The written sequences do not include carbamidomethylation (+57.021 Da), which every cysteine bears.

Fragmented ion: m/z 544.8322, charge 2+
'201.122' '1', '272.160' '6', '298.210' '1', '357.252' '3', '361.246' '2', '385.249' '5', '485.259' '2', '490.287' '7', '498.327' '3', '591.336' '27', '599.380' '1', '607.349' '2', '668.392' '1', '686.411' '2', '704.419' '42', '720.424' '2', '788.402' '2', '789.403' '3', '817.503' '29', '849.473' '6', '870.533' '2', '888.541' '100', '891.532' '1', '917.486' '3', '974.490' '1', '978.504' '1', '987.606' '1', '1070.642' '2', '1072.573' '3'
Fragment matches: {"y7": 888.541, "y5": 704.419, "y6": 817.503, "y4": 591.336, "y3": 490.287, "b3": 272.160, "b4": 385.249, "b5": 498.327, "a4": 357.252, "y5-18": 686.411, "y7-18": 870.533, "y2": 361.246, "b6": 599.380, "b2": 201.122, "int. ALL": 298.210, "y8": 987.606}
Candidates, best first: {"TVALLTEK(hib)K": "90%"}
Calculated monoisotopic mass: 1087.6489 Da
Share of listed intensity explained: 89%
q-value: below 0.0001
Protein match: Mitochondrial inner membrane m-AAA protease component AFG3L2 (Afg3l2, Q8JZQ2)
Location: 711-719

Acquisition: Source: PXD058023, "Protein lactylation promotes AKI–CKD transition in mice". The sample analysed here came from Mus musculus. Recorded for this sample: material: kidney. The digesting enzyme was trypsin. Mass spectrometer used: timsTOF Pro. The software merged each recognised isotope cluster into one peak at charge 1.